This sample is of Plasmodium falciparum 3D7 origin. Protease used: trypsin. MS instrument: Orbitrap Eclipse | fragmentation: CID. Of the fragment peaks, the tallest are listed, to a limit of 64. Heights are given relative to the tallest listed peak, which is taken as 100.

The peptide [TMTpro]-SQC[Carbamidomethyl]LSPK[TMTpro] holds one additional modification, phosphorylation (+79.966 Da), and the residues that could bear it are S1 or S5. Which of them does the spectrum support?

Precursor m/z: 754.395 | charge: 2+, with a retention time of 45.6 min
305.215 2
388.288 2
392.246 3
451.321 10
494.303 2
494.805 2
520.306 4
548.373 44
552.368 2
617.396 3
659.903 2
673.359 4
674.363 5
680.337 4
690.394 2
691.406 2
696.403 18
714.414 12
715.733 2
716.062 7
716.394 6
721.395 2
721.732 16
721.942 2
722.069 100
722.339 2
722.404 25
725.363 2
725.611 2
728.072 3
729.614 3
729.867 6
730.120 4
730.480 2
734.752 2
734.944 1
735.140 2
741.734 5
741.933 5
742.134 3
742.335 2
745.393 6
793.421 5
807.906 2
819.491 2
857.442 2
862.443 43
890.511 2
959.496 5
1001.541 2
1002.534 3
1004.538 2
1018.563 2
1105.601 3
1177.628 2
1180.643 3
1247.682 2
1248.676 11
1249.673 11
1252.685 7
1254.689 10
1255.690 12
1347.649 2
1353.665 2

The location is S5: [TMTpro]-SQC[Carbamidomethyl]LS[Phospho]PK[TMTpro]. Fits S5, not S1: b2 at 520.306, b3 at 680.337 and b4 at 793.421.

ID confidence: firm
Peak labels:
  548.373 y2
  862.443 b5-H3PO4
  451.321 y1
  745.393 precursor-H2O++
  793.421 b4
  959.496 b6-H3PO4
  680.337 b3
  520.306 b2
  617.396 y3-H3PO4
  392.246 b1
  730.480 y4-H3PO4
  890.511 y5-H3PO4
  305.215 tag ion
  1018.563 y6-H3PO4